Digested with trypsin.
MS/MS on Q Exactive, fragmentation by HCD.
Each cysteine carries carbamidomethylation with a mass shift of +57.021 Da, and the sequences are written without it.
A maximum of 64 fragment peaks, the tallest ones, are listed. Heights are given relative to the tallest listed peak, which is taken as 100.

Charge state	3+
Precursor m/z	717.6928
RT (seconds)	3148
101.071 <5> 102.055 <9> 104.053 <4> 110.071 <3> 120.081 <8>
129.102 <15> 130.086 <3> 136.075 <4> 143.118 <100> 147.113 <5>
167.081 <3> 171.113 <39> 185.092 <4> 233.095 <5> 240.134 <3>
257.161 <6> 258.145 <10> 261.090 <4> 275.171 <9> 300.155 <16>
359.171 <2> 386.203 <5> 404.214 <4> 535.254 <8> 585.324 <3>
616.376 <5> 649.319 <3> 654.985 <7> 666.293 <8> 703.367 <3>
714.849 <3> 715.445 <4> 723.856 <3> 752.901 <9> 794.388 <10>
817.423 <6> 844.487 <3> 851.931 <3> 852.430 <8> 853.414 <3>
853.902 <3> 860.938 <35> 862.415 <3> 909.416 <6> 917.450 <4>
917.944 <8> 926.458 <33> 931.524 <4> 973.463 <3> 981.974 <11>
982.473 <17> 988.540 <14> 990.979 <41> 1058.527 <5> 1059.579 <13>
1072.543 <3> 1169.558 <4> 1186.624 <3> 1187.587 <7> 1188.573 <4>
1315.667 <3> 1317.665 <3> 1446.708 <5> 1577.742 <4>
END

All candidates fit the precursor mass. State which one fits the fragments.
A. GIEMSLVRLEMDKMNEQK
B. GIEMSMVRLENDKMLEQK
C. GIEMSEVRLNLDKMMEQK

Answer: C (GIEMSEVRLNLDKMMEQK). Series b and y, matched ions: 9 for A, 9 for B and 15 for C.

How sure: 0.99
Identified fragments:
101.071: Imm-Q
102.055: Imm-E
104.053: Imm-M
129.102: y1-H2O
130.086: y1-NH3
143.118: a2
147.113: y1
171.113: b2
233.095: EM-CO internal
257.161: y2-H2O
258.145: y2-NH3
261.090: EM internal
275.171: y2
300.155: b3
386.203: y3-H2O
404.214: y3
535.254: y4
666.293: y5
703.367: y11²⁺
752.901: y12²⁺
794.388: y6
817.423: y13²⁺
851.931: y14-H2O²⁺
852.430: y14-NH3²⁺
860.938: y14²⁺
909.416: y7
917.450: y15-H2O²⁺
917.944: y15-NH3²⁺
926.458: y15²⁺
981.974: y16-H2O²⁺
982.473: y16-NH3²⁺
990.979: y16²⁺